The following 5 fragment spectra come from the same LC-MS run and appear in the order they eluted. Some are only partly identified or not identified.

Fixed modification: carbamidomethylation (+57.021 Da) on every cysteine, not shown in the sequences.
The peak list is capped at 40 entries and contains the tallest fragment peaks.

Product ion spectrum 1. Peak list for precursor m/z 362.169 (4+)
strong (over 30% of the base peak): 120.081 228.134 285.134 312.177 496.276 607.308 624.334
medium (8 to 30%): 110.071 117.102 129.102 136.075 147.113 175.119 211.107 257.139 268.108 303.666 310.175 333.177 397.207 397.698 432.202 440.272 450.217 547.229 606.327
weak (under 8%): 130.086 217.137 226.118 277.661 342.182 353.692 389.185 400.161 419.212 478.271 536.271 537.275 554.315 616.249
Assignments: y1 +R (175.119), y2 +H (312.177), y3 +K (440.272), y4 +N (554.315), y4^2 (277.661), y5^2 +E (342.182), y7^2 +SE (450.217), b2 +FH (285.134), b3 +F (432.202), b4 +D (547.229), y5-H2O^2 (333.177), y6-H2O^2 (397.698), b5-H2O (616.249), a2 (257.139), internal HFD (400.161), immonium H (110.071), immonium F (120.081)
Interpretation: FHFDSEENKHR
Match confidence: 0.99
Close rivals: none close
PTMs: none
Share of listed intensity explained: 39%
Bond coverage: 8 of 10
Precursor neutral mass: 1444.647 Da

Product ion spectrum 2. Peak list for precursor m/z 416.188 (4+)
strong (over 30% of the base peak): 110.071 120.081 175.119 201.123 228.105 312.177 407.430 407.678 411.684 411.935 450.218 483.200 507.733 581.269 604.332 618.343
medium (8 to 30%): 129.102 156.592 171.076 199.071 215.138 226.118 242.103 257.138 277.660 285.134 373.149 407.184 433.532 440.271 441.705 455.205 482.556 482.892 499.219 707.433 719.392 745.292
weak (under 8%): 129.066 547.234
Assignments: y1 +R (175.119), y2 +H (312.177), y2^2 (156.592), y3 +K (440.271), y4^2 +N (277.660), y7^2 +SEE (450.218), y8^2 +D (507.733), y9^2 +F (581.269), y10^3 +H (433.532), y11^3 +F (482.556), y7-NH3^2 (441.705), y8-NH3^2 (499.219), b2-H2O (199.071), b4-H2O (483.200), b4-H2O^2 (242.103), b6-H2O (745.292), b6-H2O^2 (373.149), parent-H2O^4 (411.684), parent-NH3^4 (411.935), internal FH-CO (257.138), internal FH (285.134), immonium H (110.071), immonium F (120.081), y11^3 13C (482.892)
Interpretation: [Acetyl]-SSFHFDSEENKHR
Match confidence: 0.99
Close rivals: none close
PTMs: acetylation on the N-terminus
Share of listed intensity explained: 68%
Bond coverage: 9 of 12
Precursor neutral mass: 1660.723 Da

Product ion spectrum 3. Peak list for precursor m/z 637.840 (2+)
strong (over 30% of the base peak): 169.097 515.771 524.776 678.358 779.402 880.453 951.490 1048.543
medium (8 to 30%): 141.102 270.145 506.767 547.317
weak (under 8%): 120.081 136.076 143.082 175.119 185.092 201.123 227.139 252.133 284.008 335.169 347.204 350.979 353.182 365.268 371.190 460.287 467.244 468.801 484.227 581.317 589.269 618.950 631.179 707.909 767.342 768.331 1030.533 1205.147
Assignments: y1 +R (175.119), y3 +TA (347.204), y4 +L (460.287), y5 +S (547.317), y6 +M (678.358), y7 +T (779.402), y8 +T (880.453), y9 +A (951.490), y10 +P (1048.543), y10^2 (524.776), y11^2 +I (581.317), b2 +[Acetyl]-AI (227.139), y9-H2O^2 (467.244), y10-H2O (1030.533), y10-H2O^2 (515.771), internal PA-CO (141.102), internal PA (169.097), internal SL (201.123), internal PAT-H2O (252.133), internal PAT (270.145), internal PATT (371.190)
Interpretation: [Acetyl]-AIPATTMSLTAR
Match confidence: 0.99
Close rivals: none close
PTMs: acetylation on the N-terminus
Share of listed intensity explained: 88%
Bond coverage: 10 of 11
Precursor neutral mass: 1273.665 Da

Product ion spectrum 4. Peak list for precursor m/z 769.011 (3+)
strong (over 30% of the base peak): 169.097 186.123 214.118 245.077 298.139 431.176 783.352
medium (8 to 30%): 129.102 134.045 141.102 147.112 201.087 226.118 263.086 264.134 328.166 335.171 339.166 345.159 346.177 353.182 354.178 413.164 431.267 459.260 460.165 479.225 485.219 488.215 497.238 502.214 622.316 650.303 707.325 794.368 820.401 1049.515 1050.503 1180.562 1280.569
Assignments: y1 +D (134.045), y2 +E (263.086), y4 +PA (431.176), y5 +A (502.214), y8 +PPS (783.352), b2 +NV (214.118), b3 +M (345.159), b8 (820.401), y2-H2O (245.077), y4-H2O (413.164), b5-H2O (485.219), a2 (186.123), internal AP-CO (141.102), internal AP (169.097), internal AE (201.087), internal PAE (298.139), internal SGPP (339.166), internal PPSA (353.182), internal TDDQ (460.165)
Interpretation: NVMSAFGLTDDQVSGPPSAPAED
Match confidence: 0.90
Close rivals: none close
PTMs: none
Share of listed intensity explained: 64%
Bond coverage: 8 of 22
Precursor neutral mass: 2304.011 Da

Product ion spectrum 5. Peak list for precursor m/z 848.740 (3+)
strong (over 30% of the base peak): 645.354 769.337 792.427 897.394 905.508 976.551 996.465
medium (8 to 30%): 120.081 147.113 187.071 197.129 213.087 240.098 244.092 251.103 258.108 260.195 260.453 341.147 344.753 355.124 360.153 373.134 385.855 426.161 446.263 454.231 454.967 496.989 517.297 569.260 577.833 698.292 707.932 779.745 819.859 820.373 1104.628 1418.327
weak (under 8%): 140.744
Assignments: y1 +K (147.113), y2 +L (260.195), y4 +GE (446.263), y5 +A (517.297), y6 +Q (645.354), y7 +F (792.427), y8 +L (905.508), y9 +A (976.551), b2 +PD (213.087), b4 +AG (341.147), b5 +I (454.231), b6 +D (569.260), b7 +E (698.292), b8 +A (769.337), b9 +Q (897.394), b10 +V (996.465), internal DA (187.071), internal AGE-H2O (240.098), internal DAG (244.092), internal AGE (258.108), immonium F (120.081)
Interpretation: PDAGIDEAQVEQ[Deamidated]DAQALFQAGELK
Match confidence: 0.70
Close rivals: PDAGIDEAQVEQDAQ[Deamidated]ALFQAGELK (0.25); PDAGIDEAQVEQDAQALFQAGELK selected as M+1 (0.05)
Precursor neutral mass: 2543.198 Da

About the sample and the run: In terms of species, the sample is from Homo sapiens. The fragmentation method was HCD.